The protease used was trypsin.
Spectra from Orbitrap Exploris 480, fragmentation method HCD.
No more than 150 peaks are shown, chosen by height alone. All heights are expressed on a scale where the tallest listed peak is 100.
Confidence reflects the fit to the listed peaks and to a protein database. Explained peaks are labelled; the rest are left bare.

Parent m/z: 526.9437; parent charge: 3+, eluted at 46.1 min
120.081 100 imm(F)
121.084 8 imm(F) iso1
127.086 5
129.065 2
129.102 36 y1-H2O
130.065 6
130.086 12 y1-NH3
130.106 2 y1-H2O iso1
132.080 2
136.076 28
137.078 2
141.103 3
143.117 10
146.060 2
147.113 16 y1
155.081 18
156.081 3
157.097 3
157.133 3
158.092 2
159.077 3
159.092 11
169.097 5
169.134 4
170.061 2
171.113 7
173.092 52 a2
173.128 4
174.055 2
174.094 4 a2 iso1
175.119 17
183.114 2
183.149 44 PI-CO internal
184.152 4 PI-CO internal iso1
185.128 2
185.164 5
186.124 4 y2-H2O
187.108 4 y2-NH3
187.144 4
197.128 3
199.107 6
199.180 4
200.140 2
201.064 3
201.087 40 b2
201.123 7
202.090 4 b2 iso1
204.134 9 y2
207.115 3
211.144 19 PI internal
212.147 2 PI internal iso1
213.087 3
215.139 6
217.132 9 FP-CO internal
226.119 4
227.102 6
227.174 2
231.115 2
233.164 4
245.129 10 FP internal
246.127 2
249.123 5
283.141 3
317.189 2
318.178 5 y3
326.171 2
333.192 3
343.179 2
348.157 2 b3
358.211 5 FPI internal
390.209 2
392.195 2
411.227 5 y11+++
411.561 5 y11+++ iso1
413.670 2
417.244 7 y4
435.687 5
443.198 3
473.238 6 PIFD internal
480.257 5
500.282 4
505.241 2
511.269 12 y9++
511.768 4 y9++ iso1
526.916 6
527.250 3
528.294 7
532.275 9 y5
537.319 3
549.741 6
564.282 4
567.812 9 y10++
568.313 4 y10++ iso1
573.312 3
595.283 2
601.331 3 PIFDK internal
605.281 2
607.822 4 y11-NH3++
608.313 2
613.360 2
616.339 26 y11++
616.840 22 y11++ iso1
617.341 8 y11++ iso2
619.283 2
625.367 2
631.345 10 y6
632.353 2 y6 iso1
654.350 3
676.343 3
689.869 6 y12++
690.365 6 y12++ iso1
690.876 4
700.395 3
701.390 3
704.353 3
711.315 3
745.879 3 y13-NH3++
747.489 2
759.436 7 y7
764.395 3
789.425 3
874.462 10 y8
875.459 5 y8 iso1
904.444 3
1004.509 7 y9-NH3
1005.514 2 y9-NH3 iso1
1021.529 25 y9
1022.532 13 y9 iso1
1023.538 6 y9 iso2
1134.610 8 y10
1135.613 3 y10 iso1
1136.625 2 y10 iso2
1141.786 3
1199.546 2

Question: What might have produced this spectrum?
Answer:
- AEFPIFDKVDVNGK | 0.99